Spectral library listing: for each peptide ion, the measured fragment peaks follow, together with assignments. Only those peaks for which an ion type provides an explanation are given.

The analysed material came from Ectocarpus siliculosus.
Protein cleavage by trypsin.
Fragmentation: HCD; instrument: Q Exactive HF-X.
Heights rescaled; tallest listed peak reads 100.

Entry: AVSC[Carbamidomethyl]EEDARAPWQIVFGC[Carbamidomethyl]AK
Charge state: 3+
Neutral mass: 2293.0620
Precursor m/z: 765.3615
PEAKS
171.113 53 = b(2); 201.123 10 = y(2)-NH3; 218.150 12 = y(2); 240.134 10 = b(3)-H2O;
258.144 13 = b(3); 378.181 11 = y(3); 435.204 39 = y(4); 582.270 64 = y(5);
681.343 52 = y(6); 752.400 52 = y(13)++; 794.426 29 = y(7); 809.919 33 = y(14)++;
865.417 13 = y(15)-H2O++; 874.432 54 = y(15)++; 905.446 16 = y(8)-NH3; 921.426 10 = b(16)-H2O++;
929.947 11 = y(16)-H2O++; 930.453 24 = b(16)++; 938.961 58 = y(16)++; 1018.967 26 = y(17)++;
1019.466 39 = y(17)++ 13C; 1053.964 16 = y(18)-NH3++; 1062.489 100 = y(18)++; 1188.586 12 = y(10)-NH3
Chance of being right: 0.99

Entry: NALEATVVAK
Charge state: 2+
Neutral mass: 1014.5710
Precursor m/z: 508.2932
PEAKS
72.082 44 = imm V; 74.061 9 = imm T; 84.045 15 = imm E-H2O; 84.082 38 = imm K-NH3;
86.097 100 = imm L/I; 87.056 12 = a(1); 102.056 13 = imm E; 129.103 90 = y(1)-H2O;
130.087 15 = y(1)-NH3; 147.113 24 = y(1); 158.093 35 = a(2); 186.088 22 = b(2);
200.141 7 = y(2)-H2O; 201.124 69 = y(2)-NH3; 299.173 10 = b(3); 317.219 8 = y(3);
588.377 12 = y(6); 717.416 16 = y(7); 830.500 8 = y(8)
Chance of being right: 0.99

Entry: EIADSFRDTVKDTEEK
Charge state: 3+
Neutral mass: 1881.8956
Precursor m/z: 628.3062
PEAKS
130.086 12 = y(1)-NH3; 147.113 17 = y(1); 159.077 4 = AD-CO internal; 187.072 5 = AD internal;
215.139 98 = a(2); 225.124 9 = b(2)-H2O; 243.134 12 = b(2); 244.132 3 = KD internal;
258.145 19 = y(2)-H2O; 276.156 21 = y(2); 296.159 5 = b(3)-H2O; 375.188 5 = y(6)++;
405.200 3 = y(3); 411.190 3 = b(4)-H2O; 474.221 4 = KDTE internal; 475.244 5 = y(8)++;
506.245 18 = y(4); 547.596 7 = y(14)+++; 603.263 6 = y(5)-H2O; 621.271 19 = y(5);
622.302 37 = p-H2O+++; 680.332 5 = b(12)-H2O++; 684.339 5 = y(11)++; 718.858 4 = y(12)-H2O++;
719.351 6 = y(12)-NH3++; 727.860 28 = y(12)++; 731.351 5 = y(6)-H2O; 749.367 17 = y(6);
776.375 5 = y(13)-H2O++; 776.869 5 = y(13)-NH3++; 785.373 31 = y(13)++; 795.377 6 = b(14)-H2O++;
811.889 13 = y(14)-H2O++; 820.893 100 = y(14)++; 848.426 4 = y(7); 868.914 4 = b(15)++;
877.426 7 = y(15)++; 916.413 7 = b(8)-H2O; 1017.470 7 = b(9)-H2O; 1064.516 4 = y(9);
1116.529 10 = b(10)-H2O; 1134.552 3 = b(10)
Chance of being right: 0.99